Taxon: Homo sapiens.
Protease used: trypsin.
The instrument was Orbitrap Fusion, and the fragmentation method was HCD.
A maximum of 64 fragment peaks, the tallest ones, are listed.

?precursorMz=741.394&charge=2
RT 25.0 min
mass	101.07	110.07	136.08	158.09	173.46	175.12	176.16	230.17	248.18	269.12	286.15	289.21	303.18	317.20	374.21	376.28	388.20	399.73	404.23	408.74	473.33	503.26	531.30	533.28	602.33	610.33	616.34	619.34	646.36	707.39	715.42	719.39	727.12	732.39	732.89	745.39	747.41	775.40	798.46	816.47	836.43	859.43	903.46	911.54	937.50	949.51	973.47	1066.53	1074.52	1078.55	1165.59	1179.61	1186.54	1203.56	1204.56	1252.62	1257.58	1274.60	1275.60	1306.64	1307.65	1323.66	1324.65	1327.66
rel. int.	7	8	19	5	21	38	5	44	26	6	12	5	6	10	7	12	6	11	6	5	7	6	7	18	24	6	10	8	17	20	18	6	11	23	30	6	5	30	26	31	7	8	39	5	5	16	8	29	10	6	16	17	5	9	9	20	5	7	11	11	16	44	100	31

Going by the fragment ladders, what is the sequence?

The precursor at m/z 741.394, charge 2+, has a neutral mass of 1480.773 Da.

Stepping through the y ions from the C-terminus, beginning from water plus a proton (19.018):
y1 175.12: +156.10 = R
y2 303.18: +128.06 = Q
y 707.39: +404.21 = a stretch of undetermined residues
y 836.43: +129.04 = E
y 949.51: +113.08 = L/I
y 1078.55: +129.04 = E
y 1165.59: +87.04 = S
Subtracting the last y ion from MH+: 316.19 = S with the terminal +229.16

b series (read from the N-terminus; start 1.007, a proton):
b1 317.20: +316.19 = S with the terminal +229.16
b2 404.23: +87.03 = S
b3 533.28: +129.05 = E
b4 646.36: +113.08 = L/I
b5 775.40: +129.04 = E
b6 903.46: +128.06 = Q
b7 1066.53: +163.07 = Y
b8 1179.61: +113.08 = L/I
Gap between the last b ion and the whole peptide (MH+, less water): 284.16 = a gap, perhaps Q + R

Matched to [TMT6plex]-SSELEQYLQR, 1480.772 Da calc. These steps cannot tell L from I.

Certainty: confident, 99%
Identified fragments:
175.12,y1
303.18,y2
707.39,y5
836.43,y6
949.51,y7
1078.55,y8
1165.59,y9
317.20,b1
404.23,b2
533.28,b3
646.36,b4
775.40,b5
903.46,b6
1066.53,b7
1179.61,b8
158.09,y1-NH3
286.15,y2-NH3
289.21,a1
747.41,a5
732.39,precursor-H2O++
101.07,imm. Q
136.08,imm. Y
230.17,cleaved tag
732.89,precursor-H2O++ isotope